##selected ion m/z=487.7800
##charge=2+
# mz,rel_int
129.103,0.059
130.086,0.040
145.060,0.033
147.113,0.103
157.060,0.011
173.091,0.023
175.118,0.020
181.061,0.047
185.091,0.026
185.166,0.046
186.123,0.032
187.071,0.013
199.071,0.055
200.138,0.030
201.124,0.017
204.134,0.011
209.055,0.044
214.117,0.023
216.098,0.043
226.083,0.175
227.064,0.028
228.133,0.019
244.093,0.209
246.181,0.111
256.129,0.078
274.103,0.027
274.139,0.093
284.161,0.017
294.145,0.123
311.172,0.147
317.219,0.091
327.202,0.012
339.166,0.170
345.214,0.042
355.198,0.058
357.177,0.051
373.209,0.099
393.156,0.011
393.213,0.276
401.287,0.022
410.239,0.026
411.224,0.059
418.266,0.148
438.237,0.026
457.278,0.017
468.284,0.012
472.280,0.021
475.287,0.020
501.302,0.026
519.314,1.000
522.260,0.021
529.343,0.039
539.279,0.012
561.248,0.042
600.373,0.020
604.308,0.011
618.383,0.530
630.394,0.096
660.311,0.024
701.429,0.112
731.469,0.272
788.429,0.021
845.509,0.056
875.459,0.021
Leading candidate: ENLVTTAVK
Posterior probability: 99%
Modifications: none | Formula: C42H75N11O15 | Calculated mass: 973.5444 Da | Explained intensity: 69% | Bond coverage: 8 of 8 | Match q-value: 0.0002 | Source protein: Peroxisomal membrane protein PEX14 (LOC113498995, A0A7E5W396) | Protein's organism: Trichoplusia ni
Interpreted peaks: 147.113 = y1 | 246.181 = y2 | 317.219 = y3 | 418.266 = y4 | 519.314 = y5 | 618.383 = y6 | 731.469 = y7 | 845.509 = y8 | 244.093 = b2 | 357.177 = b3 | 129.103 = y1-18 | 130.086 = y1-17 | 201.124 = y4-17^2+ | 501.302 = y5-18 | 600.373 = y6-18 | 226.083 = b2-18 | 227.064 = b2-17 | 339.166 = b3-18 | 438.237 = b4-18 | 539.279 = b5-18 | 216.098 = a2 | 173.091 = internal-TA | 200.138 = internal-NL-28 | 228.133 = internal-NL | 256.129 = internal-TTA-18 | 274.139 = internal-TTA | 327.202 = internal-NLV | 373.209 = internal-VTTA

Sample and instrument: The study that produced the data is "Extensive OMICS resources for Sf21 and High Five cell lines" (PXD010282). Organisms in this study: Spodoptera frugiperda and Trichoplusia ni. Experimental condition: strain: High Five; material: cells; extract: tryptic peptides, high pH reversed-phase prefractionated; method: MaxQuant Andromeda peak list, HCD FTMS. Digestion was done with trypsin. Multiply charged fragments may be listed at their singly charged m/z, since the data were charge-deconvoluted.